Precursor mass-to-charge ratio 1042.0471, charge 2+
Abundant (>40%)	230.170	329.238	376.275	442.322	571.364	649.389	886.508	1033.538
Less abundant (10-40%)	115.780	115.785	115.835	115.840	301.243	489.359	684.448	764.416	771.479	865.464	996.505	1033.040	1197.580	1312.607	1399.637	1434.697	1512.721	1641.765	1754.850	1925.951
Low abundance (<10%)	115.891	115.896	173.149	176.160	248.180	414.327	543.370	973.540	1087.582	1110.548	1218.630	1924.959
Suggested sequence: [TMT6plex]-VIELSDSNMTDC[Carbamidomethyl]LK[TMT6plex], 99%
Mods: a TMT 6/10/11-plex tag on the N-terminus, carbamidomethylation on C12 and a TMT 6/10/11-plex tag on K14; Bond coverage: 13 of 13; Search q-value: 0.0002; Taxon: Oceanidesulfovibrio marinus; Observed mass: 2082.080 Da; Order not shown by the fragments: none
Peak labels: 230.17: whole tag, 301.24: a1, 329.24: b1, 376.28: y1, 414.33: a2, 442.32: b2, 489.36: y2, 543.37: a3, 571.36: b3, 649.39: y3, 684.45: b4, 764.42: y4, 771.48: b5, 865.46: y5, 886.51: b6, 973.54: b7, 996.51: y6, 1033.04: precursor-H2O^2+, 1033.54: precursor-NH3^2+, 1087.58: b8, 1110.55: y7, 1197.58: y8, 1218.63: b9, 1312.61: y9, 1399.64: y10, 1434.70: b11, 1512.72: y11, 1641.77: y12, 1754.85: y13

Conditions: Material from Oceanidesulfovibrio marinus was analysed. Recorded for this sample: run type: fraction series; strain: CS1; material: cells. The peptides come from proteins digested with trypsin. Setup: Q Exactive Plus, HCD.